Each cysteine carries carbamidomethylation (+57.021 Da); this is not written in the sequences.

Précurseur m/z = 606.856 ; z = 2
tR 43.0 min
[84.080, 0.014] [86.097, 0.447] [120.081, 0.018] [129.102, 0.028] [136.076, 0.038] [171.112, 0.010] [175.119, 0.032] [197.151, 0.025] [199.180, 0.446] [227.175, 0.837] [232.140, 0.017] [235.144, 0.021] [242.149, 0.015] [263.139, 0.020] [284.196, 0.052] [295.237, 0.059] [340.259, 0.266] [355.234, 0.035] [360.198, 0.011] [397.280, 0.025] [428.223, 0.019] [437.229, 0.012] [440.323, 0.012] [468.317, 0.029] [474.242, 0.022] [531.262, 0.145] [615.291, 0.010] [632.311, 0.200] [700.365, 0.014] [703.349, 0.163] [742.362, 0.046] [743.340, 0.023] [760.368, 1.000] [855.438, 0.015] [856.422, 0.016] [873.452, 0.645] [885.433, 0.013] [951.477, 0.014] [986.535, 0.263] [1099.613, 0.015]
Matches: {"ILILGATGNQGR": "confident, 99%"}
Mods: none
Molecular formula: C52H93N17O16
Calculated mass: 1211.6986 Da
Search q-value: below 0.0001
Protein match: NmrA-like domain-containing protein (SMACR_08597, A0A8S8ZUG9)
Taxon: Sordaria macrospora
Fragment assignments:
- 760.368: y8
- 227.175: b2
- 873.452: y9
- 86.097: imm. L/I
- 199.180: a2
- 340.259: b3
- 986.535: y10
- 632.311: y6
- 703.349: y7
- 531.262: y5
- 284.196: ILG internal
- 742.362: y8-H2O
- 355.234: ILGA internal
- 175.119: y1
- 397.280: LILG internal
- 743.340: y8-NH3
- 474.242: y4
- 428.223: y9-H2O^2+
- 232.140: y2
- 856.422: y9-NH3
- 855.438: y9-H2O
- 242.149: LGA internal
- 1099.613: y11
- 437.229: y9^2+
- 360.198: y3
- 171.112: LG internal

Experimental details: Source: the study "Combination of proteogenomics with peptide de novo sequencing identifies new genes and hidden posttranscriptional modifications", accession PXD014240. In terms of species, the sample is from Sordaria macrospora. Experimental condition: strain: R19027 (wild type); genotype: wild type; genome: PRJNA391581; material: mycelium; time: 7 days; medium: BMM liquid medium; method: trypsin digestion, pH 8. For digestion, trypsin was used.